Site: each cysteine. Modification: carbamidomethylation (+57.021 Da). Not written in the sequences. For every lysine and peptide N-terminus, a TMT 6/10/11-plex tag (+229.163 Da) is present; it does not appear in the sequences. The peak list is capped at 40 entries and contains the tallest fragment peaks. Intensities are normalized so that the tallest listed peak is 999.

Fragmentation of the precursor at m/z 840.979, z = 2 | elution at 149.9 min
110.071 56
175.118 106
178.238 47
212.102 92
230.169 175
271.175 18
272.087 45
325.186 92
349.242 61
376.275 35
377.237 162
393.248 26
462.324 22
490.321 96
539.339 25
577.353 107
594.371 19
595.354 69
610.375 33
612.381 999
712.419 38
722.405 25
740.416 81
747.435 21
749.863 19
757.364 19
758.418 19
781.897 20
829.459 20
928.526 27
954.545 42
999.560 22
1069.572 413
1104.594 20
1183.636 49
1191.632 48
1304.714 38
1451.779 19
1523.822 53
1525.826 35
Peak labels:
175.118: y1
612.381: y5
1104.594: y9
1191.632: y10
1304.714: y11
377.237: b1
490.321: b2
577.353: b3
740.416: b4
954.545: b6
1069.572: b7
271.175: y2-NH3
595.354: y5-NH3
722.405: b4-H2O
349.242: a1
462.324: a2
712.419: a4
212.102: PN internal
325.186: PNL internal
230.169: tag ion
Top candidate: FLSYTLDPNLIR
Confidence in the match: 99%
Modifications: only the fixed ones
Elemental formula: C76[13C]4H126N17[15N]O21
Calculated mass: 1679.9449 Da
Intensity explained: 82%
Cleavages seen: 7 of 11
Measured neutral mass: 1679.943 Da
Residues the ladder does not order: T5-L6, P8-I11

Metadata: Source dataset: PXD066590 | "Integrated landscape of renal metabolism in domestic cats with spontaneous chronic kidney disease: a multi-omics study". Species: Felis catus. Recorded for this sample: material: kidney cortex. The protein sample was treated with trypsin for digestion. Note that the instrument was Orbitrap Fusion Lumos.